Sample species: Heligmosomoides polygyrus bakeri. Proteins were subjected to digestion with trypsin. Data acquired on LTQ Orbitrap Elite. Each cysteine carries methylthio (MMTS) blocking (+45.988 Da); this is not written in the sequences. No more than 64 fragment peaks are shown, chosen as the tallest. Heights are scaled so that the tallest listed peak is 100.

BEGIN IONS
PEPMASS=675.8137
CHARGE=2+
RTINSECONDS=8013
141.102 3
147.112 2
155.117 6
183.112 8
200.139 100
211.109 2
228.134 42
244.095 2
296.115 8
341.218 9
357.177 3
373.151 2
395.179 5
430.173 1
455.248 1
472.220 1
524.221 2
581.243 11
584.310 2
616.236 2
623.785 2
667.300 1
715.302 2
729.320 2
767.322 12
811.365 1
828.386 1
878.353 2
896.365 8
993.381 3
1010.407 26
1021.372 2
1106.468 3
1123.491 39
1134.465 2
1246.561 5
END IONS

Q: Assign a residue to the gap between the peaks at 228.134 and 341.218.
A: Taking the difference yields 113.084, in agreement with leucine or isoleucine (L/I), residue mass 113.084.

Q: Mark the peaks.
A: 147.112 is y1 | 200.139 is a2 | 211.109 is b2-NH3 | 228.134 is b2 | 341.218 is b3 | 357.177 is int(LNE) | 373.151 is int(EWG) | 395.179 is y3 | 430.173 is int(NEW) | 472.220 is int(WGEV) | 524.221 is y4 | 581.243 is y5 | 584.310 is b5 | 667.300 is precursor-NH3++ | 767.322 is y6 | 878.353 is y7-H2O | 896.365 is y7 | 993.381 is y8-NH3 | 1010.407 is y8 | 1106.468 is y9-NH3 | 1123.491 is y9

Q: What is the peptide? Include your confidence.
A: NILNEWGEVCK
Match probability: 99%

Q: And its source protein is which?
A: Mesencephalic astrocyte-derived neurotrophic factor homolog (HPBE_LOCUS9231, A0A183FNV3), residues 134 to 144.